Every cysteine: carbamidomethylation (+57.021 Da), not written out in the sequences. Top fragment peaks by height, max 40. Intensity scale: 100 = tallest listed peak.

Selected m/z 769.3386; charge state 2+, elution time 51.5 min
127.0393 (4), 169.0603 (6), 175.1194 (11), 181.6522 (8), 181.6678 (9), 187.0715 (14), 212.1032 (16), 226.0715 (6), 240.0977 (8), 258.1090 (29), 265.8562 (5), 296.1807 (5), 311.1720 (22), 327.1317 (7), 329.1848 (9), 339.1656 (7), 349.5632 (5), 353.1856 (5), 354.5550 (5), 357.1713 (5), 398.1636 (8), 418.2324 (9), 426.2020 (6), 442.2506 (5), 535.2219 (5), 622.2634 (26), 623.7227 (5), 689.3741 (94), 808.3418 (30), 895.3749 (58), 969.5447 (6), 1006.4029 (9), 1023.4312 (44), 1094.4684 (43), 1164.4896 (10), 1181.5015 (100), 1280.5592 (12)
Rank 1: EGAVSAQSWSACER
Confidence: 0.99
PTMs: only the fixed ones; Chemical formula: C62H96N20O24S; Calculated monoisotopic mass: 1536.6627 Da; Mass error: -0.0 ppm; Cleavages seen: 9 of 13; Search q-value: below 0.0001; Residues the ladder does not order: E1-G2, S10-E13
Interpreted peaks: b2-18 at 169.0603 | y1 at 175.1194 | b2 at 187.0715 | b3-18 at 240.0977 | b3 at 258.1090 | int(AVSA) at 329.1848 | b4-18 at 339.1656 | b5-18 at 426.2020 | y5 at 622.2634 | y6 at 808.3418 | y7 at 895.3749 | y8-17 at 1006.4029 | y8 at 1023.4312 | y9 at 1094.4684 | y10 at 1181.5015 | y11 at 1280.5592

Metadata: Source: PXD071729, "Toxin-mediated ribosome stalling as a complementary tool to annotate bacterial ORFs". The sample was prepared from Mycobacterium tuberculosis H37Rv. Proteolysis was carried out with trypsin. Data were collected on Orbitrap Eclipse.